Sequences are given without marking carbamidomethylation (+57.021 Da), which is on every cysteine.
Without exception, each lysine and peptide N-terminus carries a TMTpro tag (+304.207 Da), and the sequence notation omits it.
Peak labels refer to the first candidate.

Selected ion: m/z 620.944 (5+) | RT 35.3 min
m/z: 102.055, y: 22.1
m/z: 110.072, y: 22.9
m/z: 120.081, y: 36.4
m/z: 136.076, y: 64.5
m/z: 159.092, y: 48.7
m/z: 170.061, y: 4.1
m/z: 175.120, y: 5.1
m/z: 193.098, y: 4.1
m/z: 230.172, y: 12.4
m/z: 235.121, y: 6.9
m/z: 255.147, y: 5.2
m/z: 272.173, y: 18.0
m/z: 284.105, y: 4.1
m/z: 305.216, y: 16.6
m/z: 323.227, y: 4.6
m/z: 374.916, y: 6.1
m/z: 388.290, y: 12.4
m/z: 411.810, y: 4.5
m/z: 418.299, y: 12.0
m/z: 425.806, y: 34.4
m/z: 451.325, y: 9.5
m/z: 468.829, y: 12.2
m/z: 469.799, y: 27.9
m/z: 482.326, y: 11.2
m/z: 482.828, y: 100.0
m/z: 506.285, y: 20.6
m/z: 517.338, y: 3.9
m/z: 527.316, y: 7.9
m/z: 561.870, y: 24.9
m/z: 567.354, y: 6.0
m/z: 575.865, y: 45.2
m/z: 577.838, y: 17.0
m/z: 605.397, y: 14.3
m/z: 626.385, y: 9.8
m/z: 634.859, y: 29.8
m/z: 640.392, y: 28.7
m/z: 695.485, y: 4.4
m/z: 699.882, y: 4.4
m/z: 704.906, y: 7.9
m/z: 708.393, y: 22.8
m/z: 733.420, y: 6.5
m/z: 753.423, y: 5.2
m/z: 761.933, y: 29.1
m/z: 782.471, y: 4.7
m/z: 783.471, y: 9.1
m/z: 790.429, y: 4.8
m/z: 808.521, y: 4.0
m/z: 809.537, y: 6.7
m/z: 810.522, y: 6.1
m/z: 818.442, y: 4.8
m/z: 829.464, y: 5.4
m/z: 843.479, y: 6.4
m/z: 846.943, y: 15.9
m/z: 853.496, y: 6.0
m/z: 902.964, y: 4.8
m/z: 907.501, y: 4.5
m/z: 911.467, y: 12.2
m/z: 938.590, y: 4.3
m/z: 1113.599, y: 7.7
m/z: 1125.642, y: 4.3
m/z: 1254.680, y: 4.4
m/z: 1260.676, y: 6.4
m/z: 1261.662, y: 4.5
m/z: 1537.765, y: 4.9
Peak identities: 102.06 immonium E; 110.07 immonium H; 120.08 immonium F; 136.08 immonium Y; 159.09 immonium W; 175.12 y(1); 235.12 int PH; 255.15 y(2)-NH3; 272.17 y(2); 305.22 tag ion; 418.30 b(1); 425.81 b(2)++; 469.80 y(5)++; 482.83 b(3)++; 506.29 y(4); 527.32 y(6)++; 567.35 b(4)-NH3++; 575.87 b(4)++; 577.84 y(7)++; 634.86 y(8)++; 640.39 b(5)++; 699.88 y(9)-NH3++; 704.91 b(6)++; 708.39 y(9)++; 733.42 b(7)++; 753.42 b(8)-NH3++; 761.93 b(8)++; 818.44 y(11)++; 846.94 y(12)++; 902.96 y(13)-NH3++; 911.47 y(13)++; 938.59 y(5)
Peptide: LKNWEEGGYFNTDKPHPR (prob. 99%)
Formula: C123[13C]21H217N31[15N]6O38
Calculated monoisotopic mass: 3099.6712 Da
Matched intensity: 75%
Backbone bonds with an ion: 16 of 17
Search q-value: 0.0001
Source protein: Fatty acid CoA ligase Acsl3 (Acsl3, Q9CZW4)
Position in protein: 508-525
Species: Mus musculus

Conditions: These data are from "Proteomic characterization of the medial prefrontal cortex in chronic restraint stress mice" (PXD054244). The sample derives from Mus musculus. Recorded for this sample: material: medial prefrontal cortex. Proteins were cut into peptides with trypsin. Source instrument: Orbitrap Fusion Lumos.